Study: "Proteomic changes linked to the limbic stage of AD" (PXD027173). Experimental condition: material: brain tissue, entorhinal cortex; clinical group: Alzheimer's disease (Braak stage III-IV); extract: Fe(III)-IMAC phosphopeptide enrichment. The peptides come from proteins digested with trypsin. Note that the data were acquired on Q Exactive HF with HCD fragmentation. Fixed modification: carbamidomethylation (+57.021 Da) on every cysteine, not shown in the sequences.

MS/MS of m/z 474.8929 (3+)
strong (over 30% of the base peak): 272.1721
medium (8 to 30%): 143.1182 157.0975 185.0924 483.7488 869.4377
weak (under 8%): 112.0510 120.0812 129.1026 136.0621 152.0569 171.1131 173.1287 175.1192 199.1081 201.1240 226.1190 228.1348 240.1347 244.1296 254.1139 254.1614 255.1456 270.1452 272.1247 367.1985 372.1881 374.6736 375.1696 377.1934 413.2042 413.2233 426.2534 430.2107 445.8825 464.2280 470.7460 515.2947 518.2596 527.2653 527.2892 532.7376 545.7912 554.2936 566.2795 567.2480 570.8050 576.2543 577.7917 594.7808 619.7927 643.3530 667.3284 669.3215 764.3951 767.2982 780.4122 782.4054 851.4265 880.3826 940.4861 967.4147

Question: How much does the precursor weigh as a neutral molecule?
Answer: From (m/z − 1.00728) × 3 we get 1421.657 Da.

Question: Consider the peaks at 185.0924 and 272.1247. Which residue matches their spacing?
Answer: It works out to 87.0323, which fits serine (S) (residue mass 87.0320).

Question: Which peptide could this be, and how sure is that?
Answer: SPSIDS(ph)IQKDPR [99%]

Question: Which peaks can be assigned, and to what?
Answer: 157.10 [a2], 173.13 [SI-28 internal], 175.12 [y1], 185.09 [b2], 201.12 [SI internal], 244.13 [a3], 254.11 [b3-18], 254.16 [y2-18], 255.15 [y2-17], 272.12 [b3], 272.17 [y2], 367.20 [b4-18], 372.19 [QKD internal], 413.20 [PSID internal], 445.88 [y11^3], 470.75 [y8-98^2], 515.29 [y4], 527.27 [b10-98^2], 527.29 [y9-98^2], 567.25 [b10-18^2], 570.81 [y10-98^2], 576.25 [b10^2], 619.79 [y10^2], 643.35 [y5], 940.49 [y8-98]